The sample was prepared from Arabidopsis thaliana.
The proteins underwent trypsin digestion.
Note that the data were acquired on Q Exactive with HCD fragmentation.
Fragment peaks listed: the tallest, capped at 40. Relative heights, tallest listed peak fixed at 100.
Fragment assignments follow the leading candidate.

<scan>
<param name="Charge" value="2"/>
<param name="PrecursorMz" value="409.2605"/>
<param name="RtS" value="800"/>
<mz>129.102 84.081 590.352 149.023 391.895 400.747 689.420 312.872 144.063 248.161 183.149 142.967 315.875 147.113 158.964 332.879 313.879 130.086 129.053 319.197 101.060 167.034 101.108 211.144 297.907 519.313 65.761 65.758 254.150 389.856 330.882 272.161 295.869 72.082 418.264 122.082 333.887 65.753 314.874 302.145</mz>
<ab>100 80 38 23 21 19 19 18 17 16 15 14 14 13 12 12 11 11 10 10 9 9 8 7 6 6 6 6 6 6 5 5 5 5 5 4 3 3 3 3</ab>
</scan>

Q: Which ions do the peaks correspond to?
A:
ion	m/z
y1	147.113
y2	248.161
y3	319.197
y4	418.264
y5	519.313
y6	590.352
y7	689.420
y1-H2O	129.102
y1-NH3	130.086
b2-NH3	211.144
a1	101.108
precursor-NH3++	400.747
int(VAT-H2O)	254.150
int(VAT)	272.161
Imm-V	72.082
Imm-K-NH3	84.081

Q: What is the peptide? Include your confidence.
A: KVATVATK [high, 99%]